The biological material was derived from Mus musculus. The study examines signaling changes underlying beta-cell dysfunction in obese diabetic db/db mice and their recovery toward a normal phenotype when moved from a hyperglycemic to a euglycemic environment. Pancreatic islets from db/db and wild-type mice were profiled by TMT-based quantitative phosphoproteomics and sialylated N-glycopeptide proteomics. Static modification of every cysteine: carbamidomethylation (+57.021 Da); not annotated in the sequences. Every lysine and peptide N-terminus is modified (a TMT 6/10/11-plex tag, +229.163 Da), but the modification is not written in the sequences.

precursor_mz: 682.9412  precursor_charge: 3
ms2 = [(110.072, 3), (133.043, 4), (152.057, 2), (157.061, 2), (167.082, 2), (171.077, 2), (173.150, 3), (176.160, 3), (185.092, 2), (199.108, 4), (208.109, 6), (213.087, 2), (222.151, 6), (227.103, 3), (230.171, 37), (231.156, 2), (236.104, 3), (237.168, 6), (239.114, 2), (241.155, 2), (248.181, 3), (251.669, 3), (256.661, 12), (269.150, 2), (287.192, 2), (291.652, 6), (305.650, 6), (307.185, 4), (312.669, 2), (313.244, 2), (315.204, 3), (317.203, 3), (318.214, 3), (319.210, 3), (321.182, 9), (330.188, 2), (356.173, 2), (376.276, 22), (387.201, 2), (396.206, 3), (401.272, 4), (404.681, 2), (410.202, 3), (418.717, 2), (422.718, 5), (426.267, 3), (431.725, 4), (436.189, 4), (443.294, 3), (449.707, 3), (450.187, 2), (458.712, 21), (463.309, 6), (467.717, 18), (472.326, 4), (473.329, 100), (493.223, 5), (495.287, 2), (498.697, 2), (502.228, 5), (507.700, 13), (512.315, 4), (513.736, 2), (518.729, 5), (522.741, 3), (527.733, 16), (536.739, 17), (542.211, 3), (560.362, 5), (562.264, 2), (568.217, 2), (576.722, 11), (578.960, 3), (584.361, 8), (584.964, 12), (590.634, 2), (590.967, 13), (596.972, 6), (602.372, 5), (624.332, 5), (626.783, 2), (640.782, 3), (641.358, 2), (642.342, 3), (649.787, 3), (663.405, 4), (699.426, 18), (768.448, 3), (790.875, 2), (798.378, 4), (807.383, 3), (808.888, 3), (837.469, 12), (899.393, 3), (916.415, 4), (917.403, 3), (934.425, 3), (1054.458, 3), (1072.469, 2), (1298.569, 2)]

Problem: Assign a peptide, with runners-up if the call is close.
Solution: GRS[Phospho]ECDS[Phospho]S[Phospho]PEPK
Assignment confidence: near certain, 99%

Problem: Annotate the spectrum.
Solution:
ion	m/z
immonium C(cam)	133.043
PE-CO internal	199.108
b2^2	222.151
PE internal	227.103
cleaved tag	230.171
y2^2	237.168
b3-H3PO4^2	256.661
b1	287.192
b3^2	305.650
b4-H3PO4^2	321.182
y1	376.276
b2-NH3	426.267
b2	443.294
b5^2	450.187
b6-H3PO4^2	458.712
y2	473.329
b6-H2O^2	498.697
b6^2	507.700
b3-H3PO4	512.315
b7-H3PO4^2	542.211
y3-H2O	584.361
y3	602.372
b4-H3PO4	641.358
y4	699.426
y5-H3PO4	768.448
b6-H3PO4	916.415
b6-H3PO4 13C	917.403

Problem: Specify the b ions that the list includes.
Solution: b1, b2, b3, b5 and b6.